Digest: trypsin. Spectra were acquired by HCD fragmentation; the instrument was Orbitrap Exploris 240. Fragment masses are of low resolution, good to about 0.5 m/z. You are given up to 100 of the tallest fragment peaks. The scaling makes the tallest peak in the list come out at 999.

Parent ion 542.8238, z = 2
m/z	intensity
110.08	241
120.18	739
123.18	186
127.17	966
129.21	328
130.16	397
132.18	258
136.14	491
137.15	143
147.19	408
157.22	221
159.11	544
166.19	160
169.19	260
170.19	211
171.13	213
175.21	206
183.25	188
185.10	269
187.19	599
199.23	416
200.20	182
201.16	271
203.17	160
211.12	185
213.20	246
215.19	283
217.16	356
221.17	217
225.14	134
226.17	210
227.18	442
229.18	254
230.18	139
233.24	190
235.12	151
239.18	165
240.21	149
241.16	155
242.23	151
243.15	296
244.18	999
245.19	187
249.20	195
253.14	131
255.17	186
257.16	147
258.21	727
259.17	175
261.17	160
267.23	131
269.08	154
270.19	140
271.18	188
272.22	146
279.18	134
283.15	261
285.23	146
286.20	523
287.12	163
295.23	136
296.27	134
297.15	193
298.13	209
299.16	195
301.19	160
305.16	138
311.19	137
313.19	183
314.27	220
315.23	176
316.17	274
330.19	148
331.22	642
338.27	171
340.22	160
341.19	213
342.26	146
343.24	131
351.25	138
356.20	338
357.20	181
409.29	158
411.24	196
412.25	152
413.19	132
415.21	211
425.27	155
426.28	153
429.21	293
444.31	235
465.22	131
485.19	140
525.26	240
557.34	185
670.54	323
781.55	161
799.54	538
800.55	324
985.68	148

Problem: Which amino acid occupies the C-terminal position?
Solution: Lysine (K).

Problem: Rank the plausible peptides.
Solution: VWELLLSPK
Assignment confidence: 0.99

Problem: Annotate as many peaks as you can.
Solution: 129.21 y1-H2O | 130.16 y1-NH3 | 147.19 y1 | 159.11 immonium W | 226.17 y2-H2O | 227.18 y2-NH3 | 244.18 y2 | 258.21 a2 | 286.20 b2 | 313.19 y3-H2O | 331.22 y3 | 415.21 b3 | 444.31 y4 | 557.34 y5 | 670.54 y6 | 781.55 y7-H2O | 799.54 y7 | 800.55 y7 iso1 | 985.68 y8

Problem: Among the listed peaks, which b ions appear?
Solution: b2 and b3.